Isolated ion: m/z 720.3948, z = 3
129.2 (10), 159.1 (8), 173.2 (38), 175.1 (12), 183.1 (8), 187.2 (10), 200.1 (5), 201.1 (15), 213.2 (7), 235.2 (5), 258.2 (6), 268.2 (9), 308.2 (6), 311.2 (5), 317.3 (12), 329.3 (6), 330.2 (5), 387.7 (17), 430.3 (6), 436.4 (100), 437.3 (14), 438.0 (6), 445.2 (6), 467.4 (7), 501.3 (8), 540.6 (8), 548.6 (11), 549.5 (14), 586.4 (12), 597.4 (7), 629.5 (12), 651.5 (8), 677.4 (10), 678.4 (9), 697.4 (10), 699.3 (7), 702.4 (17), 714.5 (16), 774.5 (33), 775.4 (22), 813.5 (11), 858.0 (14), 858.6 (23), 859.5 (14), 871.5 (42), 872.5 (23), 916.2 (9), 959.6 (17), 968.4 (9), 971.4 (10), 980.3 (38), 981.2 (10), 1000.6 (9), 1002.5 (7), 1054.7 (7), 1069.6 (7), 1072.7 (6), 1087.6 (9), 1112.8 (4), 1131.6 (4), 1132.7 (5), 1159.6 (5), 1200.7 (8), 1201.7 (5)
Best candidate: SLEDIRSQASLTTQQAIGLK
ID confidence: 0.99
Alternative assignments: -
Chemical formula: C91H159N27O33
Calculated mass: 2158.1594 Da
Protein: DNA polymerase lambda (POLL, Q9UGP5)
Taxon: Homo sapiens
Measured neutral mass: 2158.163 Da
Order taken from the database: S1-L2, E3-D4, I5-R6, S7-A9, T13-Q14, G18-K20
Peaks accounted for: 980.3 y18++; 173.2 a2; 858.6 y8; 959.6 y9; 714.5 b6; 201.1 b2; 858.0 y16++; 859.5 y8 isotope; 629.5 y6; 317.3 y3; 697.4 b6-NH3; 129.2 y1-H2O; 1087.6 b10; 1000.6 b9; 1200.7 b11; 183.1 b2-H2O; 501.3 y5; 651.5 b12++; 159.1 y3++; 1069.6 b10-H2O; 1054.7 y10-H2O; 1072.7 y10; 445.2 b4; 430.3 y4; 1159.6 y11; 1201.7 b11 isotope

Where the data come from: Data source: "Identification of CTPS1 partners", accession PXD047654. The sample analysed here came from Homo sapiens. Sample conditions: strain: HEK293T; material: cells; extract: GFP-Trap immunoprecipitate, on-bead tryptic digest. The proteins had been digested by trypsin. Acquisition: HCD on Orbitrap Fusion. Fragment masses are of low resolution, good to about 0.5 m/z.